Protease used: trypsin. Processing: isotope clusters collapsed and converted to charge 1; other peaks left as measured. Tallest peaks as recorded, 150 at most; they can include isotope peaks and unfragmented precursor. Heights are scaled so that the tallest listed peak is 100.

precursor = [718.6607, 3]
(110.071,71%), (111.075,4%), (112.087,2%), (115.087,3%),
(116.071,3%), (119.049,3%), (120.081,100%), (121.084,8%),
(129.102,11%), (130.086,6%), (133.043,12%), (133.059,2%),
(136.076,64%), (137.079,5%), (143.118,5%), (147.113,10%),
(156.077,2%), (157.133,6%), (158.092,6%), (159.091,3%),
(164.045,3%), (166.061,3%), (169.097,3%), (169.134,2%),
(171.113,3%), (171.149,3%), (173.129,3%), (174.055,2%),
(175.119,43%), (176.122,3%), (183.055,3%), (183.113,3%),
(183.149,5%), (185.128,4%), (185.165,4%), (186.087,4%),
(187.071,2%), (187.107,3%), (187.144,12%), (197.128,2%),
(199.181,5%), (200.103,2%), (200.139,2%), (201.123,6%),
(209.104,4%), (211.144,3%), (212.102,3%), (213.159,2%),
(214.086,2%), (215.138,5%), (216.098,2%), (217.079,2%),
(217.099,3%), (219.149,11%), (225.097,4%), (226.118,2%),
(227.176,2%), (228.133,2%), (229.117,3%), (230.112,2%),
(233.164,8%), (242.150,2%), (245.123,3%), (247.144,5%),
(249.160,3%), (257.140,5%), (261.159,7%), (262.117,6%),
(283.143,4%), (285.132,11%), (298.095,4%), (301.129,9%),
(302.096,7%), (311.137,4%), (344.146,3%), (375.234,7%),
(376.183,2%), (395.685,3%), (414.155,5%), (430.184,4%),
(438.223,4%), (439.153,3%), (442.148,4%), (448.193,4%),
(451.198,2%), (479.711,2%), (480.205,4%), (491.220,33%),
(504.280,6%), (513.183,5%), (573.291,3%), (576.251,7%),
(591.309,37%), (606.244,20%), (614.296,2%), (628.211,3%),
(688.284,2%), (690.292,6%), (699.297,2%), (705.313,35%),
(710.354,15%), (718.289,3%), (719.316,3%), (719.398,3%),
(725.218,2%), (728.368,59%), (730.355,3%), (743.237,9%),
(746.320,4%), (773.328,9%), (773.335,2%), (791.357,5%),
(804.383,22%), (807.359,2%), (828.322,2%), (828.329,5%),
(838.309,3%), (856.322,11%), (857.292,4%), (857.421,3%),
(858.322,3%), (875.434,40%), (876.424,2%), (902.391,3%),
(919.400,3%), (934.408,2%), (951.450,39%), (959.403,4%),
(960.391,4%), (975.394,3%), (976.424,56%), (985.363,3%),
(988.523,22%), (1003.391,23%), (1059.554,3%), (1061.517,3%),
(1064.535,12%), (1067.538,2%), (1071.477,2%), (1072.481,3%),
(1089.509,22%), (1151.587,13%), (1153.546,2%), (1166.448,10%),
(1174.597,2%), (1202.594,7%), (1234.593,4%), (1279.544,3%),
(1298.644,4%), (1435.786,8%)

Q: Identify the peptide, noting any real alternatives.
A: GSC[Carbamidomethyl]HADDLFYLFHSEISR
How sure: very high
Competing matches: none

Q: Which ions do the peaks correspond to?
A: F immonium = 120.081; H immonium = 110.071; Y immonium = 136.076; y6 = 728.368; y1 = 175.119; y7 = 875.434; y5 = 591.309; b9 = 1003.391; y8 = 988.523; y6-H2O = 710.354; y9 = 1151.587; C(cam) immonium = 133.043; internal-FH = 285.132; b8 = 856.322; b10 = 1166.448; b7 = 743.237; b13-H2O 2+ = 773.328; internal-LF-CO = 233.164; F immonium isotope = 121.084; y3 = 375.234; internal-LF = 261.159; internal-ADD = 302.096; y1-NH3 = 158.092; internal-IS = 201.123; y4 = 504.280; a4 = 414.155; Y immonium isotope = 137.079; b5 = 513.183; internal-FH-CO = 257.140; a8 = 828.329; y10 = 1298.644; internal-C[Carbamidomethyl]H = 298.095; H immonium isotope = 111.075; internal-HA = 209.104; y7 2+ = 438.223; internal-FY-CO = 283.143; internal-HS = 225.097; internal-FY = 311.137; b4 = 442.148; y2-NH3 = 245.123; b9-H2O = 985.363; b8-H2O = 838.309; internal-DL = 229.117; internal-DDL = 344.146; y1 isotope = 176.122; y7-H2O = 857.421; internal-HADD = 439.153; y5-H2O = 573.291; b11 = 1279.544; internal-IS-CO = 173.129; internal-IS-H2O = 183.113; a9 = 975.394; b6 = 628.211; b7-H2O = 725.218; R-NH3 immonium = 112.087; internal-AD = 187.071; internal-SE = 217.079; internal-DLF = 376.183

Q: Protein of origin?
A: Carboxylic ester hydrolase (A0A5Q0TZ20, Spodoptera frugiperda), residues 461 to 478 (other genes whose proteins hold it: 2).

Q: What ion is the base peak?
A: The ion F immonium gives the peak at m/z 120.081; it corresponds to the immonium ion of phenylalanine.

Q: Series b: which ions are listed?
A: b4, b5, b6, b7, b8, b9, b10 and b11.

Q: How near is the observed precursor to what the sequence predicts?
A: Taking 718.6618 as the calculated m/z, the error equals -1.6 ppm.